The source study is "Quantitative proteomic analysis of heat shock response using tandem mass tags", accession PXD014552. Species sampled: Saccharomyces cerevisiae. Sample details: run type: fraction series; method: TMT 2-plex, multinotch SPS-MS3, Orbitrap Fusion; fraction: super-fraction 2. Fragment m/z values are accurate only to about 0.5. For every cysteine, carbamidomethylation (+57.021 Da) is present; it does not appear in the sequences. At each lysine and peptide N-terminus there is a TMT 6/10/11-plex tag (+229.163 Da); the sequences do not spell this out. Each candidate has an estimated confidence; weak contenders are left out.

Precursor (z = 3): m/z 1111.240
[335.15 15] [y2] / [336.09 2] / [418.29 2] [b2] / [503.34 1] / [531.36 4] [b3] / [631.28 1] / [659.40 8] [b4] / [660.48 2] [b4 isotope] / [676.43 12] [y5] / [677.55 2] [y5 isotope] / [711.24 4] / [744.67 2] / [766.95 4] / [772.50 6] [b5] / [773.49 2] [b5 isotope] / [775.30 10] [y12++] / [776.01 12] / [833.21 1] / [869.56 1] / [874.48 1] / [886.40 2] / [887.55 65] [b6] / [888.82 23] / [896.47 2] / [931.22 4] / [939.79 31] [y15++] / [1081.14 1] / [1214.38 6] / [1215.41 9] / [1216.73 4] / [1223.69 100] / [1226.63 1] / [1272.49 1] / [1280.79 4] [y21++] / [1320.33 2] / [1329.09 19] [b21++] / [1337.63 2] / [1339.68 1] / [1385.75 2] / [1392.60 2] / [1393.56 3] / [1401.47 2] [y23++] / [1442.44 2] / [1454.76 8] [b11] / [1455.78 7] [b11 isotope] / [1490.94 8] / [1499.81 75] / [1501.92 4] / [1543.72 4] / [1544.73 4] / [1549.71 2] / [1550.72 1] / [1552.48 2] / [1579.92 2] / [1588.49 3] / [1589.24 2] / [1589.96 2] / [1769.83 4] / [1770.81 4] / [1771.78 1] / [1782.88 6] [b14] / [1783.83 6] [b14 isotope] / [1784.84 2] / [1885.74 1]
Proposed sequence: TSIQIDPELLDNVDEFVIRNDLIDCR (confidence 99%)
Modifications: only the fixed ones | Molecular formula: C141[13C]4H236N37[15N]O49S | Theoretical neutral mass: 3330.6969 Da | Explained intensity: 40% | Measured neutral mass: 3330.698 Da | Residues the ladder does not order: T1-S2, P7-D11, N12-D14, E15-D21, L22-D24, C25-R26